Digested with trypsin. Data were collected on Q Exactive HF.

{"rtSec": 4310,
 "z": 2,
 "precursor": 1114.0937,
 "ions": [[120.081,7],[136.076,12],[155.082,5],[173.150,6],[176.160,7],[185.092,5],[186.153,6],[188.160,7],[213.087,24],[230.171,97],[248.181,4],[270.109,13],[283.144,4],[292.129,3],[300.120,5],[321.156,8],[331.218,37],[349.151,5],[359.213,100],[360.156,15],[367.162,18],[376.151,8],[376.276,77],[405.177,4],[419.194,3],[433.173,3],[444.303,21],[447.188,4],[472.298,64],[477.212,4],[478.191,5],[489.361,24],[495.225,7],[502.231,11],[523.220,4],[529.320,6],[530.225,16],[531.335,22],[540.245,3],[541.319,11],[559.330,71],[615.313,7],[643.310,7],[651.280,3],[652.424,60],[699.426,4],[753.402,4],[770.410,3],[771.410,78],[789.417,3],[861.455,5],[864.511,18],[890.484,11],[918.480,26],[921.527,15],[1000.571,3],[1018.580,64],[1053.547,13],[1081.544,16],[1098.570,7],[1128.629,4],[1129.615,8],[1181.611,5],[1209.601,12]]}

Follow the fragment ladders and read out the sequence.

The 2+ precursor at m/z 1114.0937 corresponds to a neutral mass of 2226.173 Da.

Reading the y ions from the C-terminus, with water plus a proton (19.018) as the start:
y1 376.276: +357.258 = K(+229.16)
y2 489.361: +113.085 = L/I
y3 652.424: +163.063 = Y
y5 864.511: +212.087 = a mass that would fit D + P
y6 921.527: +57.016 = G
y7 1018.580: +97.053 = P
From: last y ion; to: whole peptide (MH+); difference: 1208.60 = a gap, left open

b series, N-terminal residue first, counted from a proton (1.007):
b1 359.213: +358.206 = E with the terminal +229.16
b2 472.298: +113.085 = L/I
b3 559.330: +87.032 = S
b5 771.410: +212.080 = a mass that would fit D + P
b6 918.480: +147.070 = F
b7 1081.544: +163.064 = Y
b8 1209.601: +128.057 = Q

Sequence with mass gaps: [TMT6plex]-ELS[gap 212.080]FYQPG[gap 212.087]YLK[TMT6plex]. Leu and Ile weigh the same, so both are written L.

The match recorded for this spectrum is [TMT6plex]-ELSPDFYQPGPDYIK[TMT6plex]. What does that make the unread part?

PD accounts for the 212.080 gap (calc. 212.080).
PD accounts for the 212.087 gap (calc. 212.080).
Whole peptide: calculated 2226.161 Da, measured 2226.173.

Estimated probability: 0.99
Annotated peaks:
| m/z | ion |
|---|---|
| 120.081 | imm. F |
| 136.076 | imm. Y |
| 155.082 | int PG |
| 185.092 | int SP |
| 213.087 | int PD |
| 230.171 | tag ion |
| 270.109 | int GPD |
| 292.129 | int YQ |
| 300.120 | int SPD |
| 331.218 | a1 |
| 359.213 | b1 |
| 360.156 | int PDF |
| 367.162 | int PGPD |
| 376.151 | int PDY |
| 376.276 | y1 |
| 433.173 | int GPDY |
| 444.303 | a2 |
| 447.188 | int SPDF |
| 472.298 | b2 |
| 489.361 | y2 |
| 523.220 | int PDFY |
| 530.225 | int PGPDY |
| 531.335 | a3 |
| 541.319 | b3-H2O |
| 559.330 | b3 |
| 643.310 | int PGPDYI |
| 651.280 | int PDFYQ |
| 652.424 | y3 |
| 753.402 | b5-H2O |
| 771.410 | b5 |
| 864.511 | y5 |
| 890.484 | a6 |
| 918.480 | b6 |
| 921.527 | y6 |
| 1000.571 | y7-H2O |
| 1018.580 | y7 |
| 1053.547 | a7 |
| 1081.544 | b7 |
| 1128.629 | y8-H2O |
| 1129.615 | y8-NH3 |
| 1181.611 | a8 |
| 1209.601 | b8 |